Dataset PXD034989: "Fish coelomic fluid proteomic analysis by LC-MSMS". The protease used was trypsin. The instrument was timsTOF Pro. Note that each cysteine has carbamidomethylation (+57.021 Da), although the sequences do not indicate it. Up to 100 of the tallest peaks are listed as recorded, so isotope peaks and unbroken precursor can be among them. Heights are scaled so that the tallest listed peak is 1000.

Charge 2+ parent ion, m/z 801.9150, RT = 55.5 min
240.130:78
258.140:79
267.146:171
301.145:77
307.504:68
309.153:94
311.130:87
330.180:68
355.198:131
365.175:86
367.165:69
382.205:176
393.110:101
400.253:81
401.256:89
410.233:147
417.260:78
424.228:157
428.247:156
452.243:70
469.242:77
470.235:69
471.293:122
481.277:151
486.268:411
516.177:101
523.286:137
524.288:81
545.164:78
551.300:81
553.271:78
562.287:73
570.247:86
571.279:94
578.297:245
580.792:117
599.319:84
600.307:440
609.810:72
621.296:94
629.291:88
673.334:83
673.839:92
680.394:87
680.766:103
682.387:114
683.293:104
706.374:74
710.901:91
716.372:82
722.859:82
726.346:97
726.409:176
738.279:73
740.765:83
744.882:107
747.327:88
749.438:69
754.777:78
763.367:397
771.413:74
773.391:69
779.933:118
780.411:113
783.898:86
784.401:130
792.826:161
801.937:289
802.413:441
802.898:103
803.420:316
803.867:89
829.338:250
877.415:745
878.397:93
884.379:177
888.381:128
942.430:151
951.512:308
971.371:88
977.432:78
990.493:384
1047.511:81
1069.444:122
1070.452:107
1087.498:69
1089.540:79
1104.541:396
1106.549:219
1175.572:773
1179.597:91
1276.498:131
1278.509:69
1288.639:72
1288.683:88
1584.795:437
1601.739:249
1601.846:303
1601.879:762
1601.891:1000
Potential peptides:
* VSAGIANINYNPVDR (confidence 95%)
Modifications: none; Calculated mass: 1601.8162 Da; Share of listed intensity explained: 29%; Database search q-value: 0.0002; Measured neutral mass: 1601.815 Da; Order not fixed by the main ion series: V1-A3, P12-R15
Peaks accounted for: 486.268 y4, 600.307 y5, 763.367 y6, 877.415 y7, 990.493 y8, 1104.541 y9, 1175.572 y10, 1288.683 y11, 673.334 y12++, 258.140 b3, 428.247 b5, 726.409 b8, 469.242 y4-NH3, 1087.498 y9-NH3, 240.130 b3-H2O, 410.233 b5-H2O, 481.277 b6-H2O, 400.253 a5, 673.839 y12++ isotope